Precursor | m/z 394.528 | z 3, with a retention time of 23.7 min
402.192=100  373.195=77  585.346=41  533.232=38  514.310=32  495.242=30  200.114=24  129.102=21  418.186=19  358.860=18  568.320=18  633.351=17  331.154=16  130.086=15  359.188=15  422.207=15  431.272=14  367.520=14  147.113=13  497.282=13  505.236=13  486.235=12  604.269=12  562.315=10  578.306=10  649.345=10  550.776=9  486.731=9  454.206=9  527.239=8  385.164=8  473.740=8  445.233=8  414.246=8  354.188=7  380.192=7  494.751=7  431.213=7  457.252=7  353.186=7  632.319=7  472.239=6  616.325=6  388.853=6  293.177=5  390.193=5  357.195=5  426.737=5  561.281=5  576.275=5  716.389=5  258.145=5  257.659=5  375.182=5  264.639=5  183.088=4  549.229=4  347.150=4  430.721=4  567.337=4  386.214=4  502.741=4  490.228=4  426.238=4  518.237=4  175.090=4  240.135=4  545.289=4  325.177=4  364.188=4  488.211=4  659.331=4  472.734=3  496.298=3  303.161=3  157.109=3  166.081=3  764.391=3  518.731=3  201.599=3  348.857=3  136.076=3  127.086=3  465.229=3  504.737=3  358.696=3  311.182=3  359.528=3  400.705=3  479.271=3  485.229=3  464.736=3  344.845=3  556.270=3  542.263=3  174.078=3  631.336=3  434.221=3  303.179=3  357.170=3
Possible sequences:
1) [Carbamyl]-RMAMAM[Oxidation]RQK	90%
Monoisotopic mass: 1180.5627 Da; Cleavages seen: 8 of 8; Observed mass: 1180.562 Da
Annotation: y1-H2O (129.102); y1-NH3 (130.086); y1 (147.113); b2++ (166.081); b1 (200.114); b3++ (201.599); y2-NH3 (258.145); y5-CH4SO++ (293.177); a2 (303.161); y5++ (325.177); b2 (331.154); precursor-CH4SO+++ (373.195); int. AM[Oxidation]R (375.182); b3-NH3 (385.164); precursor-NH3+++ (388.853); b3 (402.192); y3-NH3 (414.246); y3 (431.272); b7++ (454.206); a4 (505.236); y4-CH4SO (514.310); b8++ (518.237); b4 (533.232); y4-NH3 (561.281); a5 (576.275); y4 (578.306); y5-CH4SO (585.346); b5 (604.269); y5-NH3 (632.319); y5 (649.345); y6-CH4SO (716.389)

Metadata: Digestion protease: trypsin. Measured on Orbitrap Exploris 480 (HCD).